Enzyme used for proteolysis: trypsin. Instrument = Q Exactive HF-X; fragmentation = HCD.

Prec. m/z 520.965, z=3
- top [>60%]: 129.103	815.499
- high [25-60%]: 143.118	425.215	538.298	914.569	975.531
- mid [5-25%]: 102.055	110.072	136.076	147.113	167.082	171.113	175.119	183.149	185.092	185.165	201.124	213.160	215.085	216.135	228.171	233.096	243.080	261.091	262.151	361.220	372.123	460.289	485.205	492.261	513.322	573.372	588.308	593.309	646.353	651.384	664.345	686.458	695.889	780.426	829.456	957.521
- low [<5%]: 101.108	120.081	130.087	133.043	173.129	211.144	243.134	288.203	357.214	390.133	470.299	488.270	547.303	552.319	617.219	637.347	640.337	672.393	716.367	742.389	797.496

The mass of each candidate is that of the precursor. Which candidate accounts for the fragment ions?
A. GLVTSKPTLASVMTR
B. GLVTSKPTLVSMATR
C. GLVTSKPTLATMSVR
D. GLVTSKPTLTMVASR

(C)
Ion matches (b and y): 9 for A, 8 for B, 11 for C and 9 for D.

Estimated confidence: 99%
Assigned peaks: 175.119 (y1 +R) | 361.220 (y3 +SV) | 492.261 (y4 +M) | 593.309 (y5 +T) | 664.345 (y6 +A) | 975.531 (y9 +PTL) | 488.270 (y9++) | 552.319 (y10++ +K) | 646.353 (y12++ +TS) | 695.889 (y13++ +V) | 171.113 (b2 +GL) | 957.521 (y9-H2O) | 637.347 (y12-H2O++) | 143.118 (a2) | 101.108 (Imm-K)
Likely also present: KVEILTALR, charge 2, m/z 521.84; its peaks: 228.171 (b2) | 288.203 (y2) | 357.214 (b3) | 460.289 (y4) | 470.299 (b4) | 573.372 (y5) | 686.458 (y6) | 815.499 (y7) | 914.569 (y8)